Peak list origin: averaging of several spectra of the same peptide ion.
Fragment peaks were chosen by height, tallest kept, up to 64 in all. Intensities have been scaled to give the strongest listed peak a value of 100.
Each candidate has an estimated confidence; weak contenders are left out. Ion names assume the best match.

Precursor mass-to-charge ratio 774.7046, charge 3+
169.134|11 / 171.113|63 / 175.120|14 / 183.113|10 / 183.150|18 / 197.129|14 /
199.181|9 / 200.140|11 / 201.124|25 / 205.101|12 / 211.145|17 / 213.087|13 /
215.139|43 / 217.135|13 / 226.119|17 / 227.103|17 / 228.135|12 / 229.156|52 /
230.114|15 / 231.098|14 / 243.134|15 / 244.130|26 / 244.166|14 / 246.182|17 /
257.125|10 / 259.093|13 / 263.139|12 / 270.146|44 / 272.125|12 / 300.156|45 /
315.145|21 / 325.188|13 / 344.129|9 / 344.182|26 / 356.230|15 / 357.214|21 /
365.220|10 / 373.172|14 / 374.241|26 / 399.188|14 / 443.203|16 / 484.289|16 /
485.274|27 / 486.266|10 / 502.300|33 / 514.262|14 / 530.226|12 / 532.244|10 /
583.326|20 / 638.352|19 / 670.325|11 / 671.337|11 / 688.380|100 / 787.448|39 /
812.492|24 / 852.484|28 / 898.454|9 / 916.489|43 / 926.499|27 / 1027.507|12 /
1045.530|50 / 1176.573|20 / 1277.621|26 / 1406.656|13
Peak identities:
246.182,y2
374.241,y3
502.300,y4
688.380,y5
787.448,y6
916.489,y7
1045.530,y8
1176.573,y9
171.113,b2
300.156,b3
532.244,b5
229.156,y2-NH3
356.230,y3-H2O
357.214,y3-NH3
484.289,y4-H2O
485.274,y4-NH3
514.262,y8-H2O²⁺
670.325,b7-H2O
200.140,QV-CO internal
213.087,ET-H2O internal
215.139,LE-CO internal
228.135,QV internal
231.098,ET internal
243.134,LE internal
257.125,QQ internal
259.093,EE internal
272.125,GVD internal
315.145,WQ internal
344.182,LET internal
373.172,TGVD internal
443.203,WQQ internal
Peptide call: GLEMTGVDLETMEEVWQQVK
Estimated confidence: 99%
Other candidates: none in contention
Molecular formula: C100H160N24O35S2 | Calculated mass: 2321.0919 Da | Protein's organism: Escherichia coli | Residues the ladder does not order: G1-L2, M4-T5, G6-T11, V19-K20

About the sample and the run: The analysed material came from Escherichia coli. Fragment ions were generated by HCD.